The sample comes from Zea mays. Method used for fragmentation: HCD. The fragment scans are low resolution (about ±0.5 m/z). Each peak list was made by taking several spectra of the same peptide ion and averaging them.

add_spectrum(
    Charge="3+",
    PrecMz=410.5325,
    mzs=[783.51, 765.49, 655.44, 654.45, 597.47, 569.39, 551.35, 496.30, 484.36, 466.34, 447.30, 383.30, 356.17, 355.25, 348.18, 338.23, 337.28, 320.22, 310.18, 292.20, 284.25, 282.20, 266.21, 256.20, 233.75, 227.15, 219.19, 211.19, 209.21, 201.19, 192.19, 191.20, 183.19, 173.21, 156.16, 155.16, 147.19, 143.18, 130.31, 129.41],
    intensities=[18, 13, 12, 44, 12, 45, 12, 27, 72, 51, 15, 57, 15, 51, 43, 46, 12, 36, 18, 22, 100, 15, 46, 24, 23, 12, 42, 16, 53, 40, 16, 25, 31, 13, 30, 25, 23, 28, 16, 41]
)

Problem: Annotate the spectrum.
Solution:
147.19,y1+
191.20,a2+
201.19,b2-H2O+
219.19,b2+
266.21,y2-H2O+
284.25,y2+
320.22,a3+
337.28,y3-H2O+
338.23,y9+++ or y3-NH3+
348.18,b3+
355.25,y3+
356.17,y3+ isotope
447.30,b4+
484.36,y4+
597.47,y5+
654.45,y6+
655.44,y6+ isotope
765.49,y7-H2O+
783.51,y7+

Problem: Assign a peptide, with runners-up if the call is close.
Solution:
* M[Oxidation]AEVEGLEAHK	0.99

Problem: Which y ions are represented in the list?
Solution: y1, y2, y3, y4, y5, y6 and y7.

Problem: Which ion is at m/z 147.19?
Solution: That's y1+ at m/z 147.19, in other words the last residue (K), charge 1+.